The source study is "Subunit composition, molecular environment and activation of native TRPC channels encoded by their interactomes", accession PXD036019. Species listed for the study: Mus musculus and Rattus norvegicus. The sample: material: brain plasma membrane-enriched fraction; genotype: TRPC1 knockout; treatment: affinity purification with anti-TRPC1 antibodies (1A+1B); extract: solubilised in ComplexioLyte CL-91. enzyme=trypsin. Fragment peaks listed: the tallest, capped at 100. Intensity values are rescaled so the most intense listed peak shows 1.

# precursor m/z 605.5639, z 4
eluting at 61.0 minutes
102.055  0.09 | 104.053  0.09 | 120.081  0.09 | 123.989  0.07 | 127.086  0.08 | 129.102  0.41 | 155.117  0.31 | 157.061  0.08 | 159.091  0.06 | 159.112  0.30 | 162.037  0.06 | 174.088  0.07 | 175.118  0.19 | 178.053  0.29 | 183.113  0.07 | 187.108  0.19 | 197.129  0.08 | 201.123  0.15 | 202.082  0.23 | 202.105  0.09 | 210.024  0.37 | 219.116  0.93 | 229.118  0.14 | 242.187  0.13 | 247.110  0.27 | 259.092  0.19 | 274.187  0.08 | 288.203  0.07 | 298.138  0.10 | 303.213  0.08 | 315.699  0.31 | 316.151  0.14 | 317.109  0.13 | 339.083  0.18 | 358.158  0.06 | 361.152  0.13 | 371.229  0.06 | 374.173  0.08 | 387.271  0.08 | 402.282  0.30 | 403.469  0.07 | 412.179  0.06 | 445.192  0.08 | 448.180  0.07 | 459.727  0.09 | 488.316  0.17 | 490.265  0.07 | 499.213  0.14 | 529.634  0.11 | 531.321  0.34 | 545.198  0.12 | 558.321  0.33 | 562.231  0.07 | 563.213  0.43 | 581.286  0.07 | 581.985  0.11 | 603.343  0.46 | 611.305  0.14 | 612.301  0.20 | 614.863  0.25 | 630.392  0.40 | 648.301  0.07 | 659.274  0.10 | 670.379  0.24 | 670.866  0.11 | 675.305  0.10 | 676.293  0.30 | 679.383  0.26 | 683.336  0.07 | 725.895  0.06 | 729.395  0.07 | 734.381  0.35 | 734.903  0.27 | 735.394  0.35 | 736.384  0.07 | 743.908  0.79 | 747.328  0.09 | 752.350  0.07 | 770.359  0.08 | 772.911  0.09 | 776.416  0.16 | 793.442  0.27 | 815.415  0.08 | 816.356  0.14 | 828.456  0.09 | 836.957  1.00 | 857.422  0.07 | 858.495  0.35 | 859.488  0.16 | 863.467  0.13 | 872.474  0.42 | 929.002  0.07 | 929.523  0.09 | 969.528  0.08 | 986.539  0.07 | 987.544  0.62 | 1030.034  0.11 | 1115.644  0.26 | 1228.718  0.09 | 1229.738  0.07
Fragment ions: 303.213 [y2+ +RK]; 402.282 [y3+ +V]; 531.321 [y4+ +E]; 630.392 [y5+ +V]; 315.699 [y5++]; 858.495 [y7+ +ID]; 987.544 [y8+ +E]; 1115.644 [y9+ +K]; 558.321 [y9++]; 1228.718 [y10+ +L]; 614.863 [y10++]; 679.383 [y11++ +E]; 743.908 [y12++ +E]; 793.442 [y13++ +V]; 836.957 [y14++ +S]; 872.474 [y15++ +A]; 581.985 [y15+++]; 929.002 [y16++ +L]; 986.539 [y17++ +N[Deamidated]]; 1030.034 [y18++ +S]; 247.110 [b2+ +M[Oxidation]V]; 361.152 [b3+ +N]; 448.180 [b4+ +S]; 563.213 [b5+ +N[Deamidated]]; 676.293 [b6+ +L]; 747.328 [b7+ +A]; 129.102 [y1-H2O+]; 969.528 [y8-H2O+]; 670.379 [y11-H2O++]; 670.866 [y11-NH3++]; 734.903 [y12-H2O++]; 735.394 [y12-NH3++]; 863.467 [y15-H2O++]; 183.113 [b2-CH4SO+]; 499.213 [b5-CH4SO+]; 545.198 [b5-H2O+]; 612.301 [b6-CH4SO+]; 659.274 [b6-NH3+]; 683.336 [b7-CH4SO+]; 770.359 [b8-CH4SO+]; 816.356 [b8-H2O+]; 219.116 [a2+]; 648.301 [a6+]; 159.112 [int. SV-CO]; 174.088 [int. NS-CO]; 187.108 [int. SV]; 201.123 [int. N[Deamidated]L-CO]; 202.082 [int. NS]; 229.118 [int. N[Deamidated]L]; 242.187 [int. LK]; 259.092 [int. EE]; 298.138 [int. SN[Deamidated]L-H2O]; 316.151 [int. SN[Deamidated]L]; 317.109 [int. NSN[Deamidated]]; 358.158 [int. VEE]; 371.229 [int. ELK]; 445.192 [int. SVEE]; 102.055 [imm. E]; 104.053 [imm. M]; 859.488 [y7+ isotope]; 1229.738 [y10+ isotope]
Top hit: M[Oxidation]VNSN[Deamidated]LASVEELKEIDVEVRK, 0.95
PTMs: oxidation on M1 and deamidation on N5; Elemental formula: C102H175N27O38S; Calculated monoisotopic mass: 2418.2312 Da; Bonds covered: 17 of 20; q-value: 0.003; Order not shown by the fragments: M1-V2, I15-D16, R20-K21